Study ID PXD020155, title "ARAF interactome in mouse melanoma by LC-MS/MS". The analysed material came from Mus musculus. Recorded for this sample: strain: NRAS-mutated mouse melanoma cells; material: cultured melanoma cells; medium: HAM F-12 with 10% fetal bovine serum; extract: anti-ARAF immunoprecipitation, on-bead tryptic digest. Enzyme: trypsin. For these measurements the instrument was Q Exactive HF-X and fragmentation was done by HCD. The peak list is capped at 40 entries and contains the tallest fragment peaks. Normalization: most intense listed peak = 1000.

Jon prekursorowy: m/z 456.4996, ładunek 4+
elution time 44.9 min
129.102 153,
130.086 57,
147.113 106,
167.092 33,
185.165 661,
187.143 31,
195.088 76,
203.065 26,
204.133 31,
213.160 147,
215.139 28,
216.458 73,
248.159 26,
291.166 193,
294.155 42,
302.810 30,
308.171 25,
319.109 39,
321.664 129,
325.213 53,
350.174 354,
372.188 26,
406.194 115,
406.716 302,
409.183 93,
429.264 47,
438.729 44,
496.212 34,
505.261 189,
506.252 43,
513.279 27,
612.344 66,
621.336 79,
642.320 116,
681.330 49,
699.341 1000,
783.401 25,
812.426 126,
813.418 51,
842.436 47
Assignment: GDRVLAVNGVSLEGATHK
How sure: 90%
Mods: none
Elemental formula: C77H131N25O26
Theoretical neutral mass: 1821.9697 Da
Share of listed intensity explained: 15%
Cleavages seen: 5 of 17
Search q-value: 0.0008
Protein match: Tyrosine-protein phosphatase non-receptor type 13 (Ptpn13, Q64512)
Neutral mass: 1821.969 Da
Order not fixed by the main ion series: G1-A6, V7-V10, S11-L12, G14-H17
Fragment annotation: y1 at 147.113, y5 at 513.279, y6 at 642.320, y6(2+) at 321.664, y8 at 842.436, b6 at 612.344, y1-H2O at 129.102, y1-NH3 at 130.086